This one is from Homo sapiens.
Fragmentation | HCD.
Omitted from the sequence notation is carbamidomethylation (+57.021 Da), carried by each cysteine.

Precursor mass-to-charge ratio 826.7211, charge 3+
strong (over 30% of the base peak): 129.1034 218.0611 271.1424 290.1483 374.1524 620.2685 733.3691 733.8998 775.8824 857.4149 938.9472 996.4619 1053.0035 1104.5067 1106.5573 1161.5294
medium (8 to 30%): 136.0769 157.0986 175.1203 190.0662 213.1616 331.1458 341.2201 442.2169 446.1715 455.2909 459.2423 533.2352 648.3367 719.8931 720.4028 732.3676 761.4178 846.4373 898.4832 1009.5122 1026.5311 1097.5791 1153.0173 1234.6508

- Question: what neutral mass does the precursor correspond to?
  2477.141 Da, found by subtracting 1.00728 from the m/z and multiplying the difference by 3.

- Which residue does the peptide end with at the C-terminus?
  R (arginine).

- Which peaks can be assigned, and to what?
  175.1203: y1, 290.1483: y2, 533.2352: y5, 620.2685: y6, 846.4373: y8, 1009.5122: y9, 1106.5573: y10, 1234.6508: y11, 732.3676: y14++, 775.8824: y15++, 857.4149: y16++, 938.9472: y17++, 996.4619: y18++, 1053.0035: y19++, 374.1524: b3, 136.0769: Y immonium

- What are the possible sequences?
  VNCIDYYSGGDKPYLISGADDR
Reliability: secure

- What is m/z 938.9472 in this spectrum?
  The peak at m/z 938.9472 is assigned to y17++, which represents the last 17 residues (YYSGGDKPYLISGADDR), charge 2+.

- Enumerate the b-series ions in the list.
  b3.

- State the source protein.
  Coatomer subunit beta' (COPB2, P35606), residues 188 to 209.

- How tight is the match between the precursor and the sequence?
  Theoretical m/z = 826.7129, thus error = +9.9 ppm.